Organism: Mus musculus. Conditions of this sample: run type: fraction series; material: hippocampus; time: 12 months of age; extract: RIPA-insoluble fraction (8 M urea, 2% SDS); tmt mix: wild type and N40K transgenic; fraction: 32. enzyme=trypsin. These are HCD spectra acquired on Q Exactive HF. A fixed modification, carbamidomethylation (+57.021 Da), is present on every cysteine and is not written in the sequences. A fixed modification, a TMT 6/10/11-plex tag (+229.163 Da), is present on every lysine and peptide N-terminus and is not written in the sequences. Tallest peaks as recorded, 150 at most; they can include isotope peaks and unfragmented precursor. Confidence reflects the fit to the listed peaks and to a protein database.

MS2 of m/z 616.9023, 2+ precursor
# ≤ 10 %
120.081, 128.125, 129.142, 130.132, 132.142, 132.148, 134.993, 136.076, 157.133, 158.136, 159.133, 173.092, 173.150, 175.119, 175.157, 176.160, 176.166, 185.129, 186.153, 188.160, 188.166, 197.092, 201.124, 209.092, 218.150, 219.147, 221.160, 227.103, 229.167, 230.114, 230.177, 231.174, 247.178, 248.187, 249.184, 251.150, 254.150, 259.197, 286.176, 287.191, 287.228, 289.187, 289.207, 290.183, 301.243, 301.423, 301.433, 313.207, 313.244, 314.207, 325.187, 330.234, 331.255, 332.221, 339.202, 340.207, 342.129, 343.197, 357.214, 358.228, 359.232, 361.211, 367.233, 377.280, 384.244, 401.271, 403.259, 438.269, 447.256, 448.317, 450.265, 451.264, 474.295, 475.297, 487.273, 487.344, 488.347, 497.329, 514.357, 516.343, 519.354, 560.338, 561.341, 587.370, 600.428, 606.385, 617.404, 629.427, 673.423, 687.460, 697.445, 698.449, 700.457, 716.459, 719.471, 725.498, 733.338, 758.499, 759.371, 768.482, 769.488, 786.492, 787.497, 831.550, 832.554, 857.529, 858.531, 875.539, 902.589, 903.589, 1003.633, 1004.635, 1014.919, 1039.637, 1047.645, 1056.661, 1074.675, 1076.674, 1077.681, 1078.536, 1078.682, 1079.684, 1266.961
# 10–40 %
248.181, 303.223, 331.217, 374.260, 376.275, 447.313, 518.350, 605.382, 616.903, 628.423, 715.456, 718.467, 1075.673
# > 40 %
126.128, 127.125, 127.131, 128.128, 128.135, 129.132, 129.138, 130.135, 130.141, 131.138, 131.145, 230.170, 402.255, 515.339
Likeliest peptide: TALLSAAK (firm, 99%)
Molecular formula: C50[13C]8H103N11[15N]2O15
Mass error: -0.4 ppm
Protein match: Diacylglycerol lipase-alpha (Dagla, Q6WQJ1)
Residues: 672-679
Protein's organism: Mus musculus
Measured neutral mass: 1231.790 Da
Order not fixed by the main ion series: none
Fragment ions:
- 126.13: tag reporter
- 127.13: tag reporter
- 127.13: tag reporter
- 128.13: tag reporter
- 128.13: tag reporter
- 128.14: tag reporter
- 129.13: tag reporter
- 129.14: tag reporter
- 129.14: tag reporter
- 130.13: tag reporter
- 130.14: tag reporter
- 130.14: tag reporter
- 131.14: tag reporter
- 131.15: tag reporter
- 132.14: tag reporter isotope
- 132.15: tag reporter isotope
- 157.13: int. AL-CO
- 185.13: int. AL
- 201.12: int. LS
- 230.11: int. SAA
- 230.17: intact tag
- 231.17: intact tag isotope
- 303.22: a1+
- 314.21: int. LLS
- 331.22: b1+
- 332.22: b1+ isotope
- 343.20: int. LSAA
- 374.26: a2+
- 376.28: y1+
- 377.28: y1+ isotope
- 384.24: b2-H2O+
- 402.26: b2+
- 403.26: b2+ isotope
- 447.31: y2+
- 448.32: y2+ isotope
- 487.34: a3+
- 488.35: a3+ isotope
- 497.33: b3-H2O+
- 515.34: b3+
- 516.34: b3+ isotope
- 518.35: y3+
- 519.35: y3+ isotope
- 587.37: y4-H2O+
- 600.43: a4+
- 605.38: y4+
- 606.39: y4+ isotope
- 616.90: prec++
- 617.40: prec++ isotope
- 628.42: b4+
- 629.43: b4+ isotope
- 687.46: a5+
- 697.45: b5-H2O+
- 698.45: b5-H2O+ isotope
- 700.46: y5-H2O+
- 715.46: b5+
- 716.46: b5+ isotope
- 718.47: y5+
- 719.47: y5+ isotope
- 758.50: a6+
- 768.48: b6-H2O+
- 769.49: b6-H2O+ isotope
- 786.49: b6+
- 787.50: b6+ isotope
- 831.55: y6+
- 832.55: y6+ isotope
- 857.53: b7+
- 858.53: b7+ isotope
- 902.59: y7+
- 903.59: y7+ isotope